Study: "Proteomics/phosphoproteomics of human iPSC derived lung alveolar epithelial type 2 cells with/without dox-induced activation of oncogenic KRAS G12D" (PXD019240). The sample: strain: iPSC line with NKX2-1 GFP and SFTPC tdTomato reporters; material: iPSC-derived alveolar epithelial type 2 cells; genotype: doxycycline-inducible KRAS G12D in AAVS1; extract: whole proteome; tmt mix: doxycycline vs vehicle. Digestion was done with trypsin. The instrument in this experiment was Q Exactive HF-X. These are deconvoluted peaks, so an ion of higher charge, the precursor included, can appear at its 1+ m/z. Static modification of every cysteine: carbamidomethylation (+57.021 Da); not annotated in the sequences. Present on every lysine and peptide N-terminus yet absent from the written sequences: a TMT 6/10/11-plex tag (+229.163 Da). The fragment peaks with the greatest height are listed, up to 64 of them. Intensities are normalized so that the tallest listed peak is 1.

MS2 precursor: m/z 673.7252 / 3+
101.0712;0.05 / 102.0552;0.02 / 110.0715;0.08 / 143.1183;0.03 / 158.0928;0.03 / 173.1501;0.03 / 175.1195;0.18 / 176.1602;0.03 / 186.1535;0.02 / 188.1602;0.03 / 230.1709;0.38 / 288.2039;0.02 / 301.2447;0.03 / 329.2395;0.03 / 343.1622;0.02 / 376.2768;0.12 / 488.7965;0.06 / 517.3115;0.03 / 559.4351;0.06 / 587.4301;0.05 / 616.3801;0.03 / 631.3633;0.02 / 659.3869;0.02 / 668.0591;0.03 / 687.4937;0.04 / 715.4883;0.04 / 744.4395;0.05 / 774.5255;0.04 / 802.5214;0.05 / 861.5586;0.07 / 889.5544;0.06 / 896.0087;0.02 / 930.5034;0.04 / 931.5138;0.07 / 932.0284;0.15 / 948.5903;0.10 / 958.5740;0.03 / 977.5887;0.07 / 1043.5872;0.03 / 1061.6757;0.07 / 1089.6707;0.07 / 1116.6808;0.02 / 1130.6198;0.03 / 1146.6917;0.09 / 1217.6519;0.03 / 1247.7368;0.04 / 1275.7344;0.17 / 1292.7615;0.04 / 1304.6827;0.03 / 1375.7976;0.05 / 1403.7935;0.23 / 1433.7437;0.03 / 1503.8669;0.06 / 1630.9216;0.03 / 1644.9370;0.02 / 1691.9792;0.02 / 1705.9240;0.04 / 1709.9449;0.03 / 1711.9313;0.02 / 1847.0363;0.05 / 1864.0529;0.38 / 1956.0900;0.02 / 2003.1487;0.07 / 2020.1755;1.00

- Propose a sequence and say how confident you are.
  KQSSSLGEQVQTLR, very high, 99%

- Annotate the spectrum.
  cleaved tag at 230.17, b9+ at 1403.79, y1+ at 175.12, b8+ at 1275.73, b7+ at 1146.69, b6+ at 1089.67, a6+ at 1061.68, a4+ at 861.56, b4+ at 889.55, a1+ at 559.44, b5++ at 488.80, b3+ at 802.52, immonium Q at 101.07, a9+ at 1375.80, b1+ at 587.43, y6+ at 744.44, a3+ at 774.53, b2+ at 715.49, y8+ at 930.50, a8+ at 1247.74, a2+ at 687.49, b11+ at 1630.92, y4+ at 517.31, y5+ at 616.38, y12+ at 1304.68, y10+ at 1130.62, y11+ at 1217.65, y1-NH3+ at 158.09, y9+ at 1043.59, b5-H2O+ at 958.57, y2+ at 288.20, immonium E at 102.06

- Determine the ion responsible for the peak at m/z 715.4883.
  The peak at m/z 715.4883 belongs to b2+, i.e. the first 2 residues (KQ), charge 1+.